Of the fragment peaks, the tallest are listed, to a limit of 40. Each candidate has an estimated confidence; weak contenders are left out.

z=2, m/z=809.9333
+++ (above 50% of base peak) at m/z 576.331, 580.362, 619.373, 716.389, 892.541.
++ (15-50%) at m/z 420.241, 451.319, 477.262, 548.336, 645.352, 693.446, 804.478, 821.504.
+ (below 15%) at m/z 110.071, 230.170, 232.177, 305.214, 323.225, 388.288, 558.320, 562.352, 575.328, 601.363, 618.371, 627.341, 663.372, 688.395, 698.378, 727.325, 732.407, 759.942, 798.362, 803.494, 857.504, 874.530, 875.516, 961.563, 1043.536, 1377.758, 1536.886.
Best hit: [+304.2071]-DGVC[+47.9847]AQIEK[+304.2071]
P(correct): 0.90
Other candidates: none
Molecular formula: C55[13C]14H117N13[15N]4O24S
Precursor mass error: -0.5 ppm
Bonds covered: 8 of 8
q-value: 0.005
From protein: CaM kinase-like vesicle-associated protein (Camkv, Q63092)
Taxon: Rattus norvegicus
Fragment matches:
  576.331 b3+
  892.541 y5+
  580.362 y2+
  821.504 y4+
  693.446 y3+
  451.319 y1+
  548.336 a3+
  420.241 b1+
  477.262 b2+
  804.478 y4-NH3+
  727.325 b4+
  305.214 intact tag
  798.362 b5+
  803.494 y4-H2O+
  562.352 y2-H2O+
  1043.536 y6+
  558.320 b3-H2O+
  874.530 y5-H2O+
  875.516 y5-NH3+

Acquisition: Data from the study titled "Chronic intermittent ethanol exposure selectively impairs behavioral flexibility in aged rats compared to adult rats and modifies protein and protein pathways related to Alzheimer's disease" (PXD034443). The sample was prepared from Rattus norvegicus. Conditions of this sample: material: hippocampus; time: aged (70 weeks old at start); tmt mix: ethanol gavage and water gavage rats; fraction: 15. Peptides were generated by digestion with trypsin. MS used: Q Exactive HF.